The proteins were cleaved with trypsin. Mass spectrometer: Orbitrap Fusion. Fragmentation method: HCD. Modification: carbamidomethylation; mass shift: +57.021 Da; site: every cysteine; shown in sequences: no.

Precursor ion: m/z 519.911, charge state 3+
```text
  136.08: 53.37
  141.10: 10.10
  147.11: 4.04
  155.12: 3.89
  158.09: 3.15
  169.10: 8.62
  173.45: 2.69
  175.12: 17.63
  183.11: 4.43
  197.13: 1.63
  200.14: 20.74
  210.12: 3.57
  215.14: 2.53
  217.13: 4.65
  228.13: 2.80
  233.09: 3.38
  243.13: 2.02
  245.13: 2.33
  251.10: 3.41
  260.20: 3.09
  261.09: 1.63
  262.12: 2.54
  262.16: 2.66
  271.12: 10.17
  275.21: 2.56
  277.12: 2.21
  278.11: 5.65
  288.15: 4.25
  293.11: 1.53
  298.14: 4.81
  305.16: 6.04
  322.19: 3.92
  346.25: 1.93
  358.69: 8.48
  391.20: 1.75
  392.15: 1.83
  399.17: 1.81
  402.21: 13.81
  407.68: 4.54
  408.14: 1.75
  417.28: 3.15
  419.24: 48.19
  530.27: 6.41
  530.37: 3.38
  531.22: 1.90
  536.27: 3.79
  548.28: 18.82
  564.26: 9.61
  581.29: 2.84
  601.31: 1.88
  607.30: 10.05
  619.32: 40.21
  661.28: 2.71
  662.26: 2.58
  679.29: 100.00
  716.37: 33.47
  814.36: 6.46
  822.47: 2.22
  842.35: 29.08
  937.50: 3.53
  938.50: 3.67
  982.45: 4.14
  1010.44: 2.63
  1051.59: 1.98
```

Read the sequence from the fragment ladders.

Converting the precursor at m/z 519.911 (3+) to neutral mass gives 1556.711 Da.

y series from the C-terminal end, starting value H2O + H+ (19.018):
y1 175.12: +156.10 = R
y2 322.19: +147.07 = F
y3 419.24: +97.05 = P
y4 548.28: +129.04 = E
y5 619.32: +71.04 = A
y6 716.37: +97.05 = P
From the last y ion to the whole peptide (MH+): 841.35 = residues not identified by this step

Stepping through the b ions from the N-terminus, beginning from a proton (1.007):
b2 288.15: +287.14 = a gap, perhaps M + R, or T + W
b4 564.26: +276.11 = a gap, perhaps E + F
b5 679.29: +115.03 = D
b6 842.35: +163.06 = Y
b8 1010.44: +168.09 = a gap, perhaps A + P

These singly charged ions give only part of the sequence: <gap 287.14><gap 276.11>DYPAEPFR.

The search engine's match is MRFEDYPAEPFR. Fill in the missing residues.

287.14 Da is MR, whose residues add up to 287.142.
276.11 Da is FE, whose residues add up to 276.111.
The whole peptide comes to 1556.708 Da, against 1556.711 measured.

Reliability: almost certain
Ion assignments: y1 175.12 | y2 322.19 | y3 419.24 | y3 2+ 210.12 | y4 548.28 | y5 619.32 | y6 716.37 | y6 2+ 358.69 | b2 288.15 | b4 564.26 | b5 679.29 | b6 842.35 | b8 1010.44 | y1-NH3 158.09 | y2-NH3 305.16 | y3-NH3 402.21 | y4-H2O 530.27 | y5-H2O 601.31 | b2-NH3 271.12 | b5-H2O 661.28 | b5-NH3 662.26 | a4 536.27 | a6 814.36 | a8 982.45 | int. PA-CO 141.10 | int. PA 169.10 | int. PF-CO 217.13 | int. PF 245.13 | int. FE 277.12 | int. PAE 298.14 | int. FED 392.15 | int. EDY 408.14 | immonium Y 136.08
Likely co-fragmented peptide: NIYNIDYELAAKK (3+, m/z 518.94): y1 147.11 | b2 228.13 | y2 275.21 | y3 346.25 | b3 391.20 | y4 417.28 | y5 530.37 | y7 822.47 | y8 937.50